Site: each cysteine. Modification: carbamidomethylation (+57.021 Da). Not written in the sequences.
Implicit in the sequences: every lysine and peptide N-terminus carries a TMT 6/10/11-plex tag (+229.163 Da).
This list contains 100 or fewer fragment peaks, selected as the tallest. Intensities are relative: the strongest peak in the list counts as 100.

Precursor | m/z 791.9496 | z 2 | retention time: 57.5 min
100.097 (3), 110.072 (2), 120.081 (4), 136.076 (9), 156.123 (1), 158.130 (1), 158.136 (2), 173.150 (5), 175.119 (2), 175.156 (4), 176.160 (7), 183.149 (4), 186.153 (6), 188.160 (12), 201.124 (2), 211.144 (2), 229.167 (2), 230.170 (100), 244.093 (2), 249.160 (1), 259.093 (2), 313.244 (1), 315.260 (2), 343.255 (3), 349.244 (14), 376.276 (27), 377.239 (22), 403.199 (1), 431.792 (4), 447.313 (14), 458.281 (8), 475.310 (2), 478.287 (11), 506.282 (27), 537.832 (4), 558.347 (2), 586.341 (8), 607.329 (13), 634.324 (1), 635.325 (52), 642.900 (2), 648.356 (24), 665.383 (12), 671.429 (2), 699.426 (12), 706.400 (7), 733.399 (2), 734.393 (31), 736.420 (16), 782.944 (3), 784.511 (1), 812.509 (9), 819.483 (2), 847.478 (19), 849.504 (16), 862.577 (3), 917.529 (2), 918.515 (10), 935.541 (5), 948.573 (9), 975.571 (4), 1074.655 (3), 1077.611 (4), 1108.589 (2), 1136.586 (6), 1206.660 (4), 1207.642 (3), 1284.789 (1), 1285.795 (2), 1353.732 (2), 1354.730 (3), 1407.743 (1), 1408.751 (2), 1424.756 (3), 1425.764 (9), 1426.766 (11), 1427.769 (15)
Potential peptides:
  FEEVLAW[Dioxidation]AK (high, 90%)
Formula: C69[13C]8H117N13[15N]2O20
Matched intensity: 70%
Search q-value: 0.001
Source protein: Dystonin (Dst, Q91ZU6)
Taxon: Mus musculus
Residues the ladder does not order: none
Assignments: 120.081: immonium F; 230.170: whole tag; 259.093: int(EE); 349.244: a1; 376.276: y1; 377.239: b1; 403.199: int(LAW[Dioxidation]); 447.313: y2; 478.287: a2; 506.282: b2; 607.329: a3; 635.325: b3; 648.356: y3-NH3; 665.383: y3; 706.400: a4; 734.393: b4; 736.420: y4; 782.944: p-H2O²⁺; 819.483: a5; 847.478: b5; 849.504: y5; 918.515: b6; 948.573: y6; 1077.611: y7; 1108.589: a7; 1136.586: b7; 1206.660: y8

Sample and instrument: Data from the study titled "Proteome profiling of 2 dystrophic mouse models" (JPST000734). The sample is from Mus musculus. Conditions of this sample: strain: C57BL/6 background; material: tibialis anterior muscle; health: mixed: healthy and Duchenne muscular dystrophy models; time: 16 weeks of age; multiplexed genotypes: wild type, mdx, mdx52 (3 mice each); fraction: IEF fraction 47. The digestion used trypsin. MS2 spectra: HCD, acquired on Q Exactive.